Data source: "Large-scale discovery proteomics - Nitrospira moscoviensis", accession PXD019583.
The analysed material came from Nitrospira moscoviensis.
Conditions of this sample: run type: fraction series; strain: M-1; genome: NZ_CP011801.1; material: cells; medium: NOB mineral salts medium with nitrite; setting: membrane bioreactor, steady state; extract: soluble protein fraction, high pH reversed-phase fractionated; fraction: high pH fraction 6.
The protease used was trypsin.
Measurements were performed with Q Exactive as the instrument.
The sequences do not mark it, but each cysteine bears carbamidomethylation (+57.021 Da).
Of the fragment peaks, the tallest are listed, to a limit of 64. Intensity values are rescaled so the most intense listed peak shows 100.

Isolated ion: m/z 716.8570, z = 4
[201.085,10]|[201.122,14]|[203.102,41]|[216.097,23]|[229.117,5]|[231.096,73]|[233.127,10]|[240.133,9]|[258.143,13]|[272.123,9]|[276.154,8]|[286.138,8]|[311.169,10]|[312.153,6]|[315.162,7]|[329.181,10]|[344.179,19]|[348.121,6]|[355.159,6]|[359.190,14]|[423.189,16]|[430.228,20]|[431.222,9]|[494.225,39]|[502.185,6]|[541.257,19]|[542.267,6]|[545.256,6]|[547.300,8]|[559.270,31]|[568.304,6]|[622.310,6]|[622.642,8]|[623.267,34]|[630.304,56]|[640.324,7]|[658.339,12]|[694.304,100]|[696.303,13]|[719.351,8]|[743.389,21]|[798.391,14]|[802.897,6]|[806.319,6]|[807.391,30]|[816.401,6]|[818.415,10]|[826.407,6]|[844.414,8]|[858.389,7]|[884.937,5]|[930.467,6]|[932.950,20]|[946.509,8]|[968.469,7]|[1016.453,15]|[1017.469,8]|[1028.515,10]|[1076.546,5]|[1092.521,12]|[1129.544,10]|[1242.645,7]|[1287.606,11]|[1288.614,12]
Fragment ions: 276.154: y2, 423.189: y3, 494.225: y4, 623.267: y5, 694.304: y6, 807.391: y7, 1092.521: y10, 968.469: y18++, 231.096: b2, 344.179: b3, 559.270: b5, 658.339: b6, 816.401: b8, 258.143: y2-H2O, 359.190: y3-CH4SO, 430.228: y4-CH4SO, 630.304: y6-CH4SO, 743.389: y7-CH4SO, 1242.645: y12-CH4SO, 541.257: b5-H2O, 640.324: b6-H2O, 798.391: b8-H2O, 203.102: a2, 201.085: internal-AE, 201.122: internal-IS, 216.097: internal-SQ, 229.117: internal-DL, 272.123: internal-AEA, 286.138: internal-IGD, 311.169: internal-ISQ-H2O, 315.162: internal-SQV, 329.181: internal-ISQ, 348.121: internal-EAM(+15.99)
Candidates:
1. TEISQVGTISANNDKTIGDLIAEAM(+15.99)EK (prob. 99%)
Formula: C119H202N32O47S
Theoretical neutral mass: 2863.4121 Da
Source protein: Chaperonin GroEL (groEL, A0A0K2G9S5)
Position in protein: 141-167
Species: Nitrospira moscoviensis